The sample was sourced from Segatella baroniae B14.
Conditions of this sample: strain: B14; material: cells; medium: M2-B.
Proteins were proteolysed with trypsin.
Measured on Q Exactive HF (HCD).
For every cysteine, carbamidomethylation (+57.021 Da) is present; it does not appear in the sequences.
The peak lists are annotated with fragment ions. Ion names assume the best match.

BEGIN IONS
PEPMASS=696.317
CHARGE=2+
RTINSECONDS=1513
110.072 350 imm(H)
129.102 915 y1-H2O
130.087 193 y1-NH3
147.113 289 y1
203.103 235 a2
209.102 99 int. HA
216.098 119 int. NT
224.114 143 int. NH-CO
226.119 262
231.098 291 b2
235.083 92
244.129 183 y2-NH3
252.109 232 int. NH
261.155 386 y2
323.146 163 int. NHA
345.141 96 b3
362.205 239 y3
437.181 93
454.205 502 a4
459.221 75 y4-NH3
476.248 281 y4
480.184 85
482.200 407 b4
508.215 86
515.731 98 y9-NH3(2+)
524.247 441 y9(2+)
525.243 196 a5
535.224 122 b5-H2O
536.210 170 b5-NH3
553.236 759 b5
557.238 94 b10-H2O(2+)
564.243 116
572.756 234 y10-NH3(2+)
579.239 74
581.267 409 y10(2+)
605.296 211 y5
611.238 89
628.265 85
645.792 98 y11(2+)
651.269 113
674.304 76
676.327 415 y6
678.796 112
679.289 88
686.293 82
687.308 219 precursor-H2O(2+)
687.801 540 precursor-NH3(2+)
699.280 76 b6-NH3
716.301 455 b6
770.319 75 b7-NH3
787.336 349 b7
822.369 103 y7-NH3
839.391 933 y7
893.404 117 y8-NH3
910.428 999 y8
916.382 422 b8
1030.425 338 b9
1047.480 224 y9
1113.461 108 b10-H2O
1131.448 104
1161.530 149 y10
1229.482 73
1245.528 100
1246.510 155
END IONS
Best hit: TENHAYAENTNK
Conf.: 0.90
Chemical formula: C57H86N18O23
Theoretical neutral mass: 1390.6113 Da
Bond coverage: 11 of 11
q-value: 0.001
Protein: Outer membrane protein (PBR_0732, D8DT53)
Position in protein: 513-524
Taxon: Segatella baroniae
Neutral mass: 1390.619 Da